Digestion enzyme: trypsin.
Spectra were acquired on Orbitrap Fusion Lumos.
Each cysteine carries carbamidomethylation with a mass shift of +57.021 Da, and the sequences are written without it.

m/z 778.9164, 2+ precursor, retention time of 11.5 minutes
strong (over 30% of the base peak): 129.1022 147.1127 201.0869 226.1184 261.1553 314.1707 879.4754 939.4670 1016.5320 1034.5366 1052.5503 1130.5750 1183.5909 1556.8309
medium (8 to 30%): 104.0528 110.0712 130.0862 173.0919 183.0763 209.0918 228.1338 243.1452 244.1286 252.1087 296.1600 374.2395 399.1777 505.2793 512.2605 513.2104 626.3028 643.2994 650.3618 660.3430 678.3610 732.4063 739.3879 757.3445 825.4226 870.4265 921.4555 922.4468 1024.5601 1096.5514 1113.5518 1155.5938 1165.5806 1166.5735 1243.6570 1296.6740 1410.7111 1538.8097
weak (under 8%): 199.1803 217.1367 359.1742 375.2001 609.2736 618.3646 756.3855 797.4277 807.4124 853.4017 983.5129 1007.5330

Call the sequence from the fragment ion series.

With m/z 778.9164 and charge 2+, the precursor has a neutral mass of 1555.818 Da.

y-ion series, C-terminus onward, starting at 19.018 (water plus a proton):
y1 147.1127: +128.0949 = K
y2 261.1553: +114.0426 = N
y3 374.2395: +113.0842 = L/I
y4 505.2793: +131.0398 = M
y5 618.3646: +113.0853 = L/I
y6 732.4063: +114.0417 = N
y7 879.4754: +147.0691 = F
y8 1016.5320: +137.0566 = H
y9 1130.5750: +114.0430 = N
y10 1243.6570: +113.0820 = L/I
Taking the last y ion from MH+ leaves 313.17 = an unassigned stretch

b-ion ladder, read starting at the N-terminus, from a single proton (1.007):
b2 201.0869: +200.0796 = a gap (could be A + E, in either order)
b3 314.1707: +113.0838 = L/I
b ion 678.3610: +364.1903 = an unassigned stretch
b ion 825.4226: +147.0616 = F
b ion 939.4670: +114.0444 = N
b ion 1052.5503: +113.0833 = L/I
b ion 1183.5909: +131.0406 = M
b ion 1296.6740: +113.0831 = L/I
b ion 1410.7111: +114.0371 = N
Going from the last b ion to the whole peptide (MH+ minus water): 128.10 = K

Putting the steps together: [gap 200.0796]LLNHFNLMLNK. This is not a full sequence. Mass does not tell L from I, so L stands for either.

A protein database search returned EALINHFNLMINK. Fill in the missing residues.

EA accounts for the 200.0796 gap (calc. 200.080).
The whole peptide comes to 1555.818 Da, against 1555.818 measured.

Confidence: 0.99
Fragment ions:
| m/z | ion |
|---|---|
| 147.1127 | y1 +K |
| 261.1553 | y2 +N |
| 374.2395 | y3 +I |
| 505.2793 | y4 +M |
| 618.3646 | y5 +L |
| 732.4063 | y6 +N |
| 879.4754 | y7 +F |
| 1016.5320 | y8 +H |
| 1130.5750 | y9 +N |
| 1243.6570 | y10 +I |
| 201.0869 | b2 +EA |
| 314.1707 | b3 +L |
| 678.3610 | b6 +INH |
| 825.4226 | b7 +F |
| 939.4670 | b8 +N |
| 1052.5503 | b9 +L |
| 1183.5909 | b10 +M |
| 1296.6740 | b11 +I |
| 1410.7111 | b12 +N |
| 129.1022 | y1-H2O |
| 130.0862 | y1-NH3 |
| 243.1452 | y2-H2O |
| 244.1286 | y2-NH3 |
| 1113.5518 | y9-NH3 |
| 183.0763 | b2-H2O |
| 296.1600 | b3-H2O |
| 660.3430 | b6-H2O |
| 807.4124 | b7-H2O |
| 921.4555 | b8-H2O |
| 922.4468 | b8-NH3 |
| 1034.5366 | b9-H2O |
| 1165.5806 | b10-H2O |
| 1166.5735 | b10-NH3 |
| 173.0919 | a2 |
| 650.3618 | a6 |
| 797.4277 | a7 |
| 1024.5601 | a9 |
| 1155.5938 | a10 |
| 1556.8309 | parent |
| 228.1338 | IN internal |
| 252.1087 | NH internal |
| 359.1742 | NLM internal |
| 375.2001 | FNL internal |
| 399.1777 | NHF internal |
| 512.2605 | INHF internal |
| 104.0528 | imm(M) |
| 110.0712 | imm(H) |